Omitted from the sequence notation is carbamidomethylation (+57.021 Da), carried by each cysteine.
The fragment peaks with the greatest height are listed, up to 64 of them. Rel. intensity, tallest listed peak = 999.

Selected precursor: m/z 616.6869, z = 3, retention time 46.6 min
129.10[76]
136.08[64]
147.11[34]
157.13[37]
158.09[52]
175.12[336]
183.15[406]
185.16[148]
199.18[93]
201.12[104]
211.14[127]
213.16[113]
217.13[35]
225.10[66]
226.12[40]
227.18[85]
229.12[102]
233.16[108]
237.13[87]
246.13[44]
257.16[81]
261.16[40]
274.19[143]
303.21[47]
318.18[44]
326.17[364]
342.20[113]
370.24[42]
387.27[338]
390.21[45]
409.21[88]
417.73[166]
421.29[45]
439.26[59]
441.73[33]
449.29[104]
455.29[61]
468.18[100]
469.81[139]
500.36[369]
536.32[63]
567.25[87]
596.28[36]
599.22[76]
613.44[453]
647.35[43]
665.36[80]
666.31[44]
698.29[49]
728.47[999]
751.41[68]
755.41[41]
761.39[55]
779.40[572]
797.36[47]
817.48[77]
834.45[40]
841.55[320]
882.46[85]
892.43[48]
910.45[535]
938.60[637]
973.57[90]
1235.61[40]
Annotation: 175.12 (y1 +R), 274.19 (y2 +V), 387.27 (y3 +L), 500.36 (y4 +L), 613.44 (y5 +L), 728.47 (y6 +D), 841.55 (y7 +I), 938.60 (y8 +P), 469.81 (y8^2), 213.16 (b2 +LV), 449.29 (b4 +VH), 536.32 (b5 +S), 665.36 (b6 +E), 779.40 (b7 +N), 390.21 (b7^2), 910.45 (b8 +M), 1235.61 (b11 +PID), 158.09 (y1-17), 257.16 (y2-17), 370.24 (y3-17), 647.35 (b6-18), 761.39 (b7-18), 892.43 (b8-18), 185.16 (a2), 421.29 (a4), 751.41 (a7), 183.15 (int. PI-28), 199.18 (int. LL-28), 201.12 (int. ID-28), 211.14 (int. PI), 225.10 (int. HS), 227.18 (int. LL), 229.12 (int. ID), 237.13 (int. VH), 326.17 (int. PID), 342.20 (int. IDL), 439.26 (int. PIDL), 455.29 (int. IDLL), 468.18 (int. HSEN)
Proposed sequence: LVVHSENMPIDLLLVR (99%)
Modifications: none; Theoretical neutral mass: 1847.0339 Da; Precursor mass error: +2.7 ppm; Cleavages seen: 13 of 15; Protein: ATP phosphoribosyltransferase (hisG, B6EJ87); Position in protein: 38-53; Organism: Aliivibrio salmonicida

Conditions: Sampled organism(s): Aliivibrio salmonicida LFI1238. Sample details: strain: LFI1238; medium: minimal medium with 1% beta-chitin as sole carbon source; time: mid-exponential phase. The digestion used trypsin. Data were collected with HCD fragmentation on Q Exactive.